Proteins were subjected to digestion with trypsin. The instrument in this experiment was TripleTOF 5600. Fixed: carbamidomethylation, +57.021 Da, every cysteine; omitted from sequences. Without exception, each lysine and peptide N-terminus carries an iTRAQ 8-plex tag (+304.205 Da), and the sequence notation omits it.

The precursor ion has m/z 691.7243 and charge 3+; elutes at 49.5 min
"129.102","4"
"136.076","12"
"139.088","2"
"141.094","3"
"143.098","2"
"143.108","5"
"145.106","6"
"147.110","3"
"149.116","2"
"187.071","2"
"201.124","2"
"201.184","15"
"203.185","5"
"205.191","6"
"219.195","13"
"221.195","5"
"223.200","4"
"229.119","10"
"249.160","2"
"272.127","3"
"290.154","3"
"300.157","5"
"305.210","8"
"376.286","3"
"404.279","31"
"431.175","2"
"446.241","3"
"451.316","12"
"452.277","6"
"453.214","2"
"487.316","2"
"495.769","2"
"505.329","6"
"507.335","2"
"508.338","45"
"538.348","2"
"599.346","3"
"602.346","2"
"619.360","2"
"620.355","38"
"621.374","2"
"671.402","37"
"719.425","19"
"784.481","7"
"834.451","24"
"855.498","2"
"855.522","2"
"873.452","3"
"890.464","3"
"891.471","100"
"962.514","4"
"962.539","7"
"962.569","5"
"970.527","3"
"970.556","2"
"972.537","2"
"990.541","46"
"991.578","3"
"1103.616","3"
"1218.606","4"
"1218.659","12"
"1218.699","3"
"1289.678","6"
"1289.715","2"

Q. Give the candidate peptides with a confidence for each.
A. VTDVDGVLDALYGK - 99%

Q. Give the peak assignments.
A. [(136.076, "immonium Y"), (187.071, "internal DA"), (201.124, "internal LD-CO"), (229.119, "internal LD"), (300.157, "internal LDA"), (305.210, "whole tag"), (376.286, "a1"), (404.279, "b1"), (431.175, "internal TDVD"), (451.316, "y1"), (487.316, "b2-H2O"), (505.329, "b2"), (508.338, "y2"), (602.346, "b3-H2O"), (620.355, "b3"), (671.402, "y3"), (719.425, "b4"), (784.481, "y4"), (834.451, "b5"), (855.522, "y5"), (873.452, "b6-H2O"), (891.471, "b6"), (962.539, "a7"), (970.556, "y6"), (972.537, "b7-H2O"), (990.541, "b7"), (1103.616, "b8"), (1218.659, "b9"), (1289.678, "b10")]

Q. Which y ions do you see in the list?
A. y1, y2, y3, y4, y5 and y6.

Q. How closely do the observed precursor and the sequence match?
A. The m/z should be 691.7278 in theory, so the error is -5.0 ppm.

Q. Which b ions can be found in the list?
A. b1, b2, b3, b4, b5, b6, b7, b8, b9 and b10.